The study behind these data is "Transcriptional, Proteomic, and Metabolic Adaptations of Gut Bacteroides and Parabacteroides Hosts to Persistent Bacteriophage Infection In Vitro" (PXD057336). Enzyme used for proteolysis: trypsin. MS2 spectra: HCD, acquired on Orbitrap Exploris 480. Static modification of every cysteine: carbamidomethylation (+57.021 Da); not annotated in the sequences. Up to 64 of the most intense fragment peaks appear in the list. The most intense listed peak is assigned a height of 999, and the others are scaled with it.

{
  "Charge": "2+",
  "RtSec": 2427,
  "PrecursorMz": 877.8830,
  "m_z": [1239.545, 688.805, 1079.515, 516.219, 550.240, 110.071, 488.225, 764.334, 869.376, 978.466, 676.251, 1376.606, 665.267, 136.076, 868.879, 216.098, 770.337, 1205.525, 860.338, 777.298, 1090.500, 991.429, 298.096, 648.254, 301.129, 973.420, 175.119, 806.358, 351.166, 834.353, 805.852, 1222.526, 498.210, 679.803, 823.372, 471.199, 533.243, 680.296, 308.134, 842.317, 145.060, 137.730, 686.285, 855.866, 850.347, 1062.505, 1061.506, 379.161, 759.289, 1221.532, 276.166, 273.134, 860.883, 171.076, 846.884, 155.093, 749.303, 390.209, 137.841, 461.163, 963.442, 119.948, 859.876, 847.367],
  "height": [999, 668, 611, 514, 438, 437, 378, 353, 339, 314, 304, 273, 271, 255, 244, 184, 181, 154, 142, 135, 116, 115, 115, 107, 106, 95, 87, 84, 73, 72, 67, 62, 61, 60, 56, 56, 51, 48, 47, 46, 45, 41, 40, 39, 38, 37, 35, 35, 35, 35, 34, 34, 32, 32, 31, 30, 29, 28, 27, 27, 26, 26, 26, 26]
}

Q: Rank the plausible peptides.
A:
#1 SGAYHCTTIVDCNTR - near certain

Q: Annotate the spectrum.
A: 175.119 (y1), 276.166 (y2), 390.209 (y3), 550.240 (y4), 665.267 (y5), 764.334 (y6), 978.466 (y8), 1079.515 (y9), 1239.545 (y10), 1376.606 (y11), 688.805 (y11^2), 770.337 (y12^2), 805.852 (y13^2), 145.060 (b2), 216.098 (b3), 379.161 (b4), 516.219 (b5), 676.251 (b6), 777.298 (b7), 991.429 (b9), 1090.500 (b10), 1205.525 (b11), 1061.506 (y9-H2O), 1221.532 (y10-H2O), 1222.526 (y10-NH3), 679.803 (y11-H2O^2), 680.296 (y11-NH3^2), 498.210 (b5-H2O), 759.289 (b7-H2O), 860.338 (b8-H2O), 973.420 (b9-H2O), 351.166 (a4), 488.225 (a5), 648.254 (a6), 749.303 (a7), 1062.505 (a10), 868.879 (p-H2O^2), 869.376 (p-NH3^2), 273.134 (int(YH-CO)), 298.096 (int(HC)), 301.129 (int(YH)), 461.163 (int(YHC)), 110.071 (Imm-H), 136.076 (Imm-Y), 806.358 (y13^2+i)

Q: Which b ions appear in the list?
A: b2, b3, b4, b5, b6, b7, b9, b10 and b11.